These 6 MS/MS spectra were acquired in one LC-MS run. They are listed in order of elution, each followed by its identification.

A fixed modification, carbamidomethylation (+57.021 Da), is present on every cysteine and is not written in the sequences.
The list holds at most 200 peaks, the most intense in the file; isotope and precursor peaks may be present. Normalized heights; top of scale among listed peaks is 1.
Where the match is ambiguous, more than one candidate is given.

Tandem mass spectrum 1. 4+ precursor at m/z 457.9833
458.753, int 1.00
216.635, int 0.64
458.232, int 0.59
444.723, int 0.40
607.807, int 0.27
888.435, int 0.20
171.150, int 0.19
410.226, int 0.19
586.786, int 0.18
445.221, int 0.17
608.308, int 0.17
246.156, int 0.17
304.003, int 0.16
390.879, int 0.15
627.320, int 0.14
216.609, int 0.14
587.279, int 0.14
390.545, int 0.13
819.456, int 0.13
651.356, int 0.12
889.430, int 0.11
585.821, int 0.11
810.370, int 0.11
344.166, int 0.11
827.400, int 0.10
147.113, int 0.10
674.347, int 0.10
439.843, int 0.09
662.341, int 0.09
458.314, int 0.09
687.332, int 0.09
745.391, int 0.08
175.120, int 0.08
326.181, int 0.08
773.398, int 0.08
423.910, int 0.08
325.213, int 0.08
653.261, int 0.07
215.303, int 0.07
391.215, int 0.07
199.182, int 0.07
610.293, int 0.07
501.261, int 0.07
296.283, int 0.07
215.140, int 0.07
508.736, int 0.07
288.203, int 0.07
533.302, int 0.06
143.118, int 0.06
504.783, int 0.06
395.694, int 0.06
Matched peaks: 147.11 y1 +K | 533.30 y4 +EEK | 662.34 y5 +E | 888.44 y7 +PE | 444.72 y7²⁺ | 501.26 y8²⁺ +L | 627.32 b5 | 827.40 b7 +AE | 610.29 b5-NH3 | 810.37 b7-NH3 | 445.22 y7²⁺ iso1 | 889.43 y7 iso1
Match: QRVENAELPEEEEKK isolated at M+1 (high)
Cleavages seen: 6 of 14; Order not shown by the fragments: Q1-N5, A6-E7, P9-E10, E12-K14

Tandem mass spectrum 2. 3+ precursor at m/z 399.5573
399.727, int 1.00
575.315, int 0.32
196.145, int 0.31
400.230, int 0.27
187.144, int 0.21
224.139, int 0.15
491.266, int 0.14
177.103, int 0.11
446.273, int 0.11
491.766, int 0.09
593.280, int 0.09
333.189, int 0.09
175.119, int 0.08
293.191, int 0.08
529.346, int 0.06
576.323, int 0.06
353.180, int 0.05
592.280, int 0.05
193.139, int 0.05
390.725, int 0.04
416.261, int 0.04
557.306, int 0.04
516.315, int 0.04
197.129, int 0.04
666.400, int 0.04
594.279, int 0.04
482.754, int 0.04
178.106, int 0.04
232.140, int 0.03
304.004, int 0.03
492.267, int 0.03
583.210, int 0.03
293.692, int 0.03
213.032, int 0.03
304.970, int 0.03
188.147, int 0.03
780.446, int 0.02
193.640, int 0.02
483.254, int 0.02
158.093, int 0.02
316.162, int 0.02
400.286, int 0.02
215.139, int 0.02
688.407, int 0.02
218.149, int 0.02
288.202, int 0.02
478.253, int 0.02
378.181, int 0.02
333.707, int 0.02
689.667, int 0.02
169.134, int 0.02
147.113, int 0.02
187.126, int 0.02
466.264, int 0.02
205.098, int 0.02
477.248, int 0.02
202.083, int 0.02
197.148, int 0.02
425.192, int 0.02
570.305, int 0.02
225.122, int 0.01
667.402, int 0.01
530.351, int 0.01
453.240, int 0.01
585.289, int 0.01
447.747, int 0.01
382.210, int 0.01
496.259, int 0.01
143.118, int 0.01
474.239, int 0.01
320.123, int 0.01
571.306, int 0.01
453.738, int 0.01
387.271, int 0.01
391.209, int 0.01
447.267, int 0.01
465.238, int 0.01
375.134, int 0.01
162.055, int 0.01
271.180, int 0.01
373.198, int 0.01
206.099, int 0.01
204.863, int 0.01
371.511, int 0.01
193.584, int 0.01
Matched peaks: 175.12 y1 +R | 288.20 y2 +I | 416.26 y3 +Q | 529.35 y4 +L | 666.40 y5 +H | 333.71 y5²⁺ | 780.45 y6 +N | 390.73 y6²⁺ | 447.75 y7²⁺ +N | 491.27 y8²⁺ +S | 215.14 b2 +TL | 158.09 y1-NH3 | 271.18 y2-NH3 | 382.21 y6-NH3²⁺ | 482.75 y8-NH3²⁺ | 197.13 b2-H2O | 187.14 a2 | 188.15 a2 iso1 | 483.25 y8-NH3²⁺ iso1 | 491.77 y8²⁺ iso1 | 492.27 y8²⁺ iso2 | 530.35 y4 iso1 | 667.40 y5 iso1
Match: TLSNNHLQIR isolated at M+1 (very high)
Cleavages seen: 8 of 9; Order not shown by the fragments: T1-L2

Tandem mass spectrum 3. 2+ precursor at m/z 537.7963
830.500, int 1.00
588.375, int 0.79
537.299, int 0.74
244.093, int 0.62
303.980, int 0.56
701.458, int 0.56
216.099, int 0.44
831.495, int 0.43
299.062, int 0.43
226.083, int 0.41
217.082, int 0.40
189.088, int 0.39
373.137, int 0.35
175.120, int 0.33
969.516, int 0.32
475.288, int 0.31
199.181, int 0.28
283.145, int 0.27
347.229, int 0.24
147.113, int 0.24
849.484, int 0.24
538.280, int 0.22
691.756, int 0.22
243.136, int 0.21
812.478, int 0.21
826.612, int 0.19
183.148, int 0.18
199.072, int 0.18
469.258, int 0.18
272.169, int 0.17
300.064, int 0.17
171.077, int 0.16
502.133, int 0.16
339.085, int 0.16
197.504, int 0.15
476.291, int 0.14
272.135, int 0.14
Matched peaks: 147.11 y1 +K | 347.23 y3 +SL | 475.29 y4 +Q | 588.38 y5 +L | 701.46 y6 +I | 830.50 y7 +E | 244.09 b2 +NE | 373.14 b3 +E | 226.08 b2-H2O | 216.10 a2 | 537.30 precursor²⁺ | 243.14 EI internal | 476.29 y4 iso1
Match: NEEILQSLK isolated at M+1 (very high)
Cleavages seen: 6 of 8; Order not shown by the fragments: N1-E2, S7-L8

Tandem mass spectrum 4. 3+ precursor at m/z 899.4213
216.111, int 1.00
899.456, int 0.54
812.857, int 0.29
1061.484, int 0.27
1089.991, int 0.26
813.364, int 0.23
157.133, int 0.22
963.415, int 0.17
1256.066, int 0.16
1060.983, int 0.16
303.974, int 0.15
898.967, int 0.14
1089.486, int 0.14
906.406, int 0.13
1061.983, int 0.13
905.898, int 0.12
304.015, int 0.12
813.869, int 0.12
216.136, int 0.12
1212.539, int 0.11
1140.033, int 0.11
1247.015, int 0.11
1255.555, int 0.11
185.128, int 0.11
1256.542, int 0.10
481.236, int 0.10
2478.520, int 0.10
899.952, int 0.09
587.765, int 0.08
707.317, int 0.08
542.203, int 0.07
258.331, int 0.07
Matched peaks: 812.86 y14²⁺ | 905.90 y15²⁺ +W | 1060.98 y18²⁺ +PVN | 1089.49 y19²⁺ +G | 1140.03 y20²⁺ +T | 1255.56 y23²⁺ +SSG | 185.13 b2 +AL | 1061.48 y9-NH3 | 157.13 a2 | 813.36 y14²⁺ iso1 | 813.87 y14²⁺ iso2 | 906.41 y15²⁺ iso1 | 1089.99 y19²⁺ iso1 | 1256.07 y23²⁺ iso1
Match: ALSSGTGPVNWPDNYGPAERDEAYK isolated at M+2 (high)
Cleavages seen: 6 of 24; Order not shown by the fragments: A1-L2, S3-G5, P8-N10, P12-K25

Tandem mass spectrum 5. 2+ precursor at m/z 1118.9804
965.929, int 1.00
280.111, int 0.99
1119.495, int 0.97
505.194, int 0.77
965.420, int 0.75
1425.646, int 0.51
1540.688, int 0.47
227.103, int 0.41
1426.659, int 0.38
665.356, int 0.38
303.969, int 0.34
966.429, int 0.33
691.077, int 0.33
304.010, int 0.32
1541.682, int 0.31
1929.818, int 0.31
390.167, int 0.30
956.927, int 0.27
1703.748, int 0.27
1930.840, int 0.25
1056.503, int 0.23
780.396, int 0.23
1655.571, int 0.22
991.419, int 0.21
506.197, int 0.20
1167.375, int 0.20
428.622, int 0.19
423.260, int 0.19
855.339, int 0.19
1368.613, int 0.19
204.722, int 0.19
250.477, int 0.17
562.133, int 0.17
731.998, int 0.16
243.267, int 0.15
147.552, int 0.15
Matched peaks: 423.26 y3 +YIK | 665.36 y6 +AGN | 780.40 y7 +D | 1056.50 y9 +FE | 1368.61 y12 +PNT | 1425.65 y13 +G | 1540.69 y14 +D | 1703.75 y15 +Y | 1929.82 y17 +PE | 965.42 y17²⁺ | 956.93 y17-NH3²⁺ | 280.11 a2 | 227.10 PE internal | 390.17 PEY internal | 505.19 PEYD internal | 506.20 PEYD internal iso1 | 965.93 y17²⁺ iso1 | 966.43 y17²⁺ iso2 | 1426.66 y13 iso1 | 1541.68 y14 iso1
Match: CFPEYDGPNTFEDAGNYIK (high)
Precursor error: +1.9 ppm; Cleavages seen: 9 of 18; Cleavage: one end was not made by the enzyme; Order not shown by the fragments: C1-F2, P3-E4, P8-T10, F11-E12, A14-N16, Y17-K19

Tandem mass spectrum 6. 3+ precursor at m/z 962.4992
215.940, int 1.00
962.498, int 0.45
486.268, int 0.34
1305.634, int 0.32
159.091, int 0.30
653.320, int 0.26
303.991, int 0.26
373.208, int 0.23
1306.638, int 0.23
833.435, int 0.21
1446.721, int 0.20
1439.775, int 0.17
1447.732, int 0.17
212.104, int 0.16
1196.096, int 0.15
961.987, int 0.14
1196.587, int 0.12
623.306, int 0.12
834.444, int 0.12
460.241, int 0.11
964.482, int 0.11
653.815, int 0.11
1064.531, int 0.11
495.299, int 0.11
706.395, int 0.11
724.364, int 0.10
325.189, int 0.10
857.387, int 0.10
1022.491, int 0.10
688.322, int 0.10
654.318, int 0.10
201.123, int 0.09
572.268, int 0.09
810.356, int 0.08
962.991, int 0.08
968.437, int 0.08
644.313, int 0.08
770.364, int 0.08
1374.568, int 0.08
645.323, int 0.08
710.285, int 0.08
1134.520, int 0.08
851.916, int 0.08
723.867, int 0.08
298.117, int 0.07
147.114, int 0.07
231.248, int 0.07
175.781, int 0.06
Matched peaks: 147.11 y1 +K | 486.27 y4 +PNQ | 688.32 y6 +SD | 964.48 y8 +YL | 1446.72 y13 | 723.87 y13²⁺ | 1196.10 y22²⁺ | 212.10 b2 +PN | 325.19 b3 +L | 495.30 b5 +GL | 1439.78 b14 | 962.50 precursor³⁺ | 724.36 y13²⁺ iso1 | 1447.73 y13 iso1
Match: PNLGLPGIHPSDQLPLNSAYLSDPNQK (high)
Precursor error: +1.3 ppm; Cleavages seen: 8 of 26; Order not shown by the fragments: P1-N2, G4-L5, P6-L14, P15-A19, Y20-L21, S22-D23, P24-Q26

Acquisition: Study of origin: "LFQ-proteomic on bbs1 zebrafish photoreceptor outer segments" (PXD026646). The specimen is from Danio rerio. Sample details: material: photoreceptor outer segments (retina); genotype: bbs1 knockout; time: adult, 5 months; extract: sucrose gradient enriched outer segments. The protease used was trypsin. MS instrument: Q Exactive HF | fragmentation: HCD.